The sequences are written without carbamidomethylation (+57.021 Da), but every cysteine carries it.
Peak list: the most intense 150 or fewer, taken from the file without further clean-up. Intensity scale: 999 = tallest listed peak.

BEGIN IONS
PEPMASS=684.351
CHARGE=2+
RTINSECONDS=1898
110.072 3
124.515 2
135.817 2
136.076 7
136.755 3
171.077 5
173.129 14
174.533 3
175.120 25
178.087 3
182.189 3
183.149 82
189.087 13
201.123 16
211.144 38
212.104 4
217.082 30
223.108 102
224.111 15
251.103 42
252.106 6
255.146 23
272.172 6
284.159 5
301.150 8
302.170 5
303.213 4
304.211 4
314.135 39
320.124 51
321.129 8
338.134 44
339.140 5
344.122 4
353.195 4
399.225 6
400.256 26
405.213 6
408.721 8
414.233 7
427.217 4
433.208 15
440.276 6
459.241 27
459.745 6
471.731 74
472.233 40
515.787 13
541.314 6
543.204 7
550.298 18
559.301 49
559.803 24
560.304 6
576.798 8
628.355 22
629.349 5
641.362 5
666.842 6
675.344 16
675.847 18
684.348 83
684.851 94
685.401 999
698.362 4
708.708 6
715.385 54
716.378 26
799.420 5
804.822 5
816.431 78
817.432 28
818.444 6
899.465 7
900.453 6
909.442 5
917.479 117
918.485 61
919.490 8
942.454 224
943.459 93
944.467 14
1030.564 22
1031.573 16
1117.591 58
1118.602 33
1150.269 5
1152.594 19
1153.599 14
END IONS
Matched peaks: 175.120 [y_1 +R]; 303.213 [y_2 +K]; 440.276 [y_3 +H]; 541.314 [y_4 +T]; 628.355 [y_5 +S]; 715.385 [y_6 +S]; 816.431 [y_7 +T]; 408.721 [y_7 2+]; 917.479 [y_8 +T]; 459.241 [y_8 2+]; 1030.564 [y_9 +L]; 515.787 [y_9 2+]; 1117.591 [y_10 +S]; 559.301 [y_10 2+]; 251.103 [b_2 +SY]; 338.134 [b_3 +S]; 698.362 [y_6-NH3]; 799.420 [y_7-NH3]; 899.465 [y_8-H2O]; 900.453 [y_8-NH3]; 550.298 [y_10-H2O 2+]; 320.124 [b_3-H2O]; 433.208 [b_4-H2O]; 223.108 [a_2]; 675.344 [precursor-H2O 2+]; 675.847 [precursor-NH3 2+]; 684.348 [precursor 2+]; 171.077 [int. TS-H2O]; 173.129 [int. SL-CO]; 189.087 [int. TS]; 201.123 [int. SL]; 284.159 [int. SLT-H2O]; 302.170 [int. SLT]; 110.072 [imm. H]; 136.076 [imm. Y]; 224.111 [a_2 M+1]; 252.106 [b_2 M+1]; 321.129 [b_3-H2O M+1]; 339.140 [b_3 M+1]; 459.745 [y_8 2+ M+1]; 559.803 [y_10 2+ M+1]; 560.304 [y_10 2+ M+2]; 684.851 [precursor 2+ M+1]; 817.432 [y_7 M+1]; 918.485 [y_8 M+1]; 919.490 [y_8 M+2]; 1031.573 [y_9 M+1]; 1118.602 [y_10 M+1]
Candidates:
* SYSLTTSSTHKR (confidence 99%)
Modified residues: none; Calculated monoisotopic mass: 1366.6841 Da; Bond coverage: 10 of 11; Measured neutral mass: 1366.687 Da; Residues the ladder does not order: S1-Y2

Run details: The material is from Homo sapiens. The experiment used HCD for fragmentation.